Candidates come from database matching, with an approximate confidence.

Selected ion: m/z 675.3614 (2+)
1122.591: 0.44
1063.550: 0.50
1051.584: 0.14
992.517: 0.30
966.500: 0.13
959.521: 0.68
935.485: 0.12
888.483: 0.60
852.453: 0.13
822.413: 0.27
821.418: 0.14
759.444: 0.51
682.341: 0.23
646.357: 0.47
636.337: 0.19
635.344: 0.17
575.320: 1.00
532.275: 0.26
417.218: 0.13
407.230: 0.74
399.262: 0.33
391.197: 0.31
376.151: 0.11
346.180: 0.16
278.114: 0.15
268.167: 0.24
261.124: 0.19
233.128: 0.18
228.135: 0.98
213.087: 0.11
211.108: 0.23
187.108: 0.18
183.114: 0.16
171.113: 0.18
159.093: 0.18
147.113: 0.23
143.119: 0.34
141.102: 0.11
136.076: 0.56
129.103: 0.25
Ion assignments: 129.103 [y1-H2O] | 136.076 [imm(Y)] | 147.113 [y1] | 211.108 [b2-NH3] | 228.135 [b2] | 233.128 [int PY-CO] | 261.124 [int PY] | 278.114 [int NY] | 391.197 [b3] | 407.230 [y3] | 575.320 [y5] | 646.357 [y6] | 759.444 [y7] | 888.483 [y8] | 959.521 [y9] | 1122.591 [y10]
Proposed peptides:
- LNYAELAPAPYK (confident, 99%)
Modifications: none
Molecular formula: C64H96N14O18
Calculated mass: 1348.7027 Da
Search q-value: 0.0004
Order not shown by the fragments: L1-N2, P8-A9, P10-Y11

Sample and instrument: The digesting enzyme was trypsin. Setup: LTQ Orbitrap Elite, HCD.